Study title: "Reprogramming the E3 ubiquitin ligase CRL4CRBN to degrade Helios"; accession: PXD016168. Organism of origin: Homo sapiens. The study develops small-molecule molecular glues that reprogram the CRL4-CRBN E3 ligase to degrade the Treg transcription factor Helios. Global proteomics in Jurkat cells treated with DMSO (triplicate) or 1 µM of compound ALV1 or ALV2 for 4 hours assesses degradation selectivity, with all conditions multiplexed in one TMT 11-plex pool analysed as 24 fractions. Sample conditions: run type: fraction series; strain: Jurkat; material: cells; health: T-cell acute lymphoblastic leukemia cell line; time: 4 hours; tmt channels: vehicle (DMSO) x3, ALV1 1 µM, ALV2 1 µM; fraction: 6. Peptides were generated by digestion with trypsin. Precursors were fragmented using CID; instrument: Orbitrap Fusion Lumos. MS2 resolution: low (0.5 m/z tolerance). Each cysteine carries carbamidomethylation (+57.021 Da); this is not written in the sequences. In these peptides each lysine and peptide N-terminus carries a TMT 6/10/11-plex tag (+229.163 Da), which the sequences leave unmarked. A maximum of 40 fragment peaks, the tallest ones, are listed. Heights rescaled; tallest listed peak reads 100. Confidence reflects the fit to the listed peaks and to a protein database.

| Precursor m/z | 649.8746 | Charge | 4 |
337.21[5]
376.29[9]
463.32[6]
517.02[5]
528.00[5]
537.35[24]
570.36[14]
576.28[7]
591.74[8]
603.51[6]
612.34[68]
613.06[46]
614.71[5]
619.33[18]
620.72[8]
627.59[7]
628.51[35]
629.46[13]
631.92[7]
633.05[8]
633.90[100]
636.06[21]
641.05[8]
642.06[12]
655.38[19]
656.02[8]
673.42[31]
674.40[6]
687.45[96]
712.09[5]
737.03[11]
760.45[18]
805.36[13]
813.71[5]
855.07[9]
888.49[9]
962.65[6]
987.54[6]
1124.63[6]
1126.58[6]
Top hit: M(ox)LNAKPEDVHVQSPLSK [99%]
Mods: oxidation on M1
Formula: C106[13C]12H197N26[15N]3O33S
Calculated mass: 2595.4663 Da
Error: +1.2 ppm
Intensity explained: 52%
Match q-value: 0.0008
Organism: Homo sapiens
Order not shown by the fragments: M1-K5, P6-D8, P14-L15
Assignments: 687.45 -> b8(2+) | 612.34 -> y9(2+) | 673.42 -> y4 | 537.35 -> b10(3+) | 655.38 -> y4-H2O | 760.45 -> y5 | 570.36 -> b11(3+) | 805.36 -> b10(2+) | 737.03 -> b9(2+) | 888.49 -> y6 | 376.29 -> y1 | 855.07 -> b11(2+) | 463.32 -> y2 | 1124.63 -> y8 | 962.65 -> b13(2+) | 603.51 -> y9-H2O(2+) | 674.40 -> y4 M+1 | 987.54 -> y7 | 337.21 -> y4(2+) | 517.02 -> b5(2+)